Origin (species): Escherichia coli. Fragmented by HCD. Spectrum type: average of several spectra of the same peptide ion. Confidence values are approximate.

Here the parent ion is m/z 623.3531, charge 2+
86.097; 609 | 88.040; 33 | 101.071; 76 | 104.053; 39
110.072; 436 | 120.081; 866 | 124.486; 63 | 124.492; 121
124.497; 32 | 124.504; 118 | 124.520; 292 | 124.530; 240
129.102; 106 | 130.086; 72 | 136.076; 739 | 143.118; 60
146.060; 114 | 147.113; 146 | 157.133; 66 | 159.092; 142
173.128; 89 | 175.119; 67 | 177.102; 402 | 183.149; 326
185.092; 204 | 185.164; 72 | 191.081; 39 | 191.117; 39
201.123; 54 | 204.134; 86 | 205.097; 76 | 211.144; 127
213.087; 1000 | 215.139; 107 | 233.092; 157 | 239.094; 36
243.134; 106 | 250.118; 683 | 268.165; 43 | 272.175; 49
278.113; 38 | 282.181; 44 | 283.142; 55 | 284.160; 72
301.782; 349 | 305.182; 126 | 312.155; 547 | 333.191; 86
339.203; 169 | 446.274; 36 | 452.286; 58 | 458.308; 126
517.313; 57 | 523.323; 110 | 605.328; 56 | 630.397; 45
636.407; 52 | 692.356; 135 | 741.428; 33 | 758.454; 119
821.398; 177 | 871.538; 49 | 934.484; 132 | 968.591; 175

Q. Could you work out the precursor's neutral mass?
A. Multiplying (m/z − 1.00728) by 2 gives a neutral mass of 1244.692 Da.

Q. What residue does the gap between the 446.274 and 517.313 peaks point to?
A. Spacing 71.039 -> alanine (A), residue mass 71.037.

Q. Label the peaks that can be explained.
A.
- 147.113: y1 +K
- 333.191: y2 +W
- 446.274: y3 +L
- 517.313: y4 +A
- 630.397: y5 +I
- 758.454: y6 +Q
- 871.538: y7 +I
- 968.591: y8 +P
- 278.113: b2 +NY
- 129.102: y1-H2O
- 130.086: y1-NH3
- 741.428: y6-NH3
- 250.118: a2
- 339.203: int PIQ
- 452.286: int PIQI
- 523.323: int PIQIA
- 636.407: int PIQIAL
- 86.097: imm(L/I)
- 101.071: imm(Q)
- 136.076: imm(Y)
- 159.092: imm(W)

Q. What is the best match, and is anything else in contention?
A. NYPIQIALWK
ID confidence: very strong
Alternative assignments: none

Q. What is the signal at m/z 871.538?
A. m/z 871.538 is y7: the last 7 residues (IQIALWK), charge 1+.